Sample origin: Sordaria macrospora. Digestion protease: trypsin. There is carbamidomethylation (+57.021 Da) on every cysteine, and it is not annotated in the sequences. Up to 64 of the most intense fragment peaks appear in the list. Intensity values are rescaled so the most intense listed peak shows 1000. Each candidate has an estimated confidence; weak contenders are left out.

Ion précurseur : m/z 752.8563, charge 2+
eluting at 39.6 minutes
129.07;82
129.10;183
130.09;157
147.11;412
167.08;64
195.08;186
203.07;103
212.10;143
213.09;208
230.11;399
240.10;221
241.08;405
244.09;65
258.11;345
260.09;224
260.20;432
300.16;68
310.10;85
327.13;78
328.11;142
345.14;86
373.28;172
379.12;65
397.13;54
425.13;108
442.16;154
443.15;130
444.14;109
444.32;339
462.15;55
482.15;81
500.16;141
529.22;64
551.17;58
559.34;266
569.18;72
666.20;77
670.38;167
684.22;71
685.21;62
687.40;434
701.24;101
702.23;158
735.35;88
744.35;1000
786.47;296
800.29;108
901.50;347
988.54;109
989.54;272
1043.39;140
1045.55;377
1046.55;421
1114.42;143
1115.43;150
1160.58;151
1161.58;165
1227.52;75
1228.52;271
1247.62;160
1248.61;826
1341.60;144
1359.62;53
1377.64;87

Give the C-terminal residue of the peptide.
Lysine (K).

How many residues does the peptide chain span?
Residues: 14.

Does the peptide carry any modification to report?
No.

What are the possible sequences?
QESDGSDVQDALLK (fairly confident)

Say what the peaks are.
129.10 = y1-H2O; 130.09 = y1-NH3; 147.11 = y1; 203.07 = internal-SD; 230.11 = a2; 240.10 = b2-H2O; 241.08 = b2-NH3; 244.09 = internal-QD; 258.11 = b2; 260.09 = internal-SDG; 260.20 = y2; 300.16 = internal-DAL; 327.13 = b3-H2O; 328.11 = b3-NH3; 345.14 = b3; 373.28 = y3; 442.16 = b4-H2O; 444.32 = y4; 500.16 = b5-NH3; 559.34 = y5; 670.38 = y6-NH3; 687.40 = y6; 701.24 = b7-H2O; 786.47 = y7; 901.50 = y8; 1043.39 = b10-H2O; 1045.55 = y10; 1046.55 = y10 isotope; 1114.42 = b11-H2O; 1115.43 = b11-H2O isotope; 1160.58 = y11; 1161.58 = y11 isotope; 1227.52 = b12-H2O; 1247.62 = y12; 1359.62 = y13-NH3